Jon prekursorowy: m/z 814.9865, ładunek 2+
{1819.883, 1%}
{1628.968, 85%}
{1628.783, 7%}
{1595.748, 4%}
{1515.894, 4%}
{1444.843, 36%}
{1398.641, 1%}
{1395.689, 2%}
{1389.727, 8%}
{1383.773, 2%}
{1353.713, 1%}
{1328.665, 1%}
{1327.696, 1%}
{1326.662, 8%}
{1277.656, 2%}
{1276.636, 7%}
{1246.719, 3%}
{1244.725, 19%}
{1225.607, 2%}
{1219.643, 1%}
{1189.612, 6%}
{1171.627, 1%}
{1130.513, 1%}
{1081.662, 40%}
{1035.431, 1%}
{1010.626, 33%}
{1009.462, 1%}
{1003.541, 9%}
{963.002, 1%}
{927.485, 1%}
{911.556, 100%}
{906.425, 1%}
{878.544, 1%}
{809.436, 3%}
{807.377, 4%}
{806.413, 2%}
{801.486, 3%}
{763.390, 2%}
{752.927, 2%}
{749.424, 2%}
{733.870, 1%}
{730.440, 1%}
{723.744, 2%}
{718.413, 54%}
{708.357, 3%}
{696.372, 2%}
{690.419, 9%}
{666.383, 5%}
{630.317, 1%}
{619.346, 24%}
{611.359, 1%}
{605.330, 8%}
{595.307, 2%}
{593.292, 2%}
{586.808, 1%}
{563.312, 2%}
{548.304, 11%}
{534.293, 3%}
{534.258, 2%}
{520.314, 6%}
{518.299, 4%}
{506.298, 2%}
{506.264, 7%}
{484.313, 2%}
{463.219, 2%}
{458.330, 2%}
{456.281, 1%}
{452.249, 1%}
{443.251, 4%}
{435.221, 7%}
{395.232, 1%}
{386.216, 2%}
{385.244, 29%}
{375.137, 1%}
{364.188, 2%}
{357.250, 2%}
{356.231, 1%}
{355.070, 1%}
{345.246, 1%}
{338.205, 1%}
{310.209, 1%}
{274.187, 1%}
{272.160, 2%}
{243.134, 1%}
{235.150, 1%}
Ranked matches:
  IAK(+72.02)YAVPDQILVVK | 75%
Observed mass: 1627.958 Da
Explained peaks: 272.160 is internal-AK(+72.02); 345.246 is y3; 357.250 is a3; 364.188 is internal-K(+72.02)Y; 385.244 is b3; 435.221 is internal-AK(+72.02)Y; 456.281 is y8^2+; 458.330 is y4; 506.264 is internal-AK(+72.02)YA; 520.314 is a4; 534.293 is internal-K(+72.02)YAV; 548.304 is b4; 619.346 is b5; 666.383 is internal-PDQILV; 690.419 is a6; 718.413 is b6; 911.556 is y8; 1010.626 is y9; 1081.662 is y10; 1171.627 is b10; 1244.725 is y11; 1383.773 is b12; 1444.843 is y12; 1515.894 is y13; 1628.968 is prec

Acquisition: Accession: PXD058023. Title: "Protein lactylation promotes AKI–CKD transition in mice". Organism(s): Mus musculus. Conditions of this sample: material: kidney. Proteolysis was carried out with trypsin. The spectra were recorded on timsTOF Pro. Processing: isotope clusters collapsed and converted to charge 1; other peaks left as measured.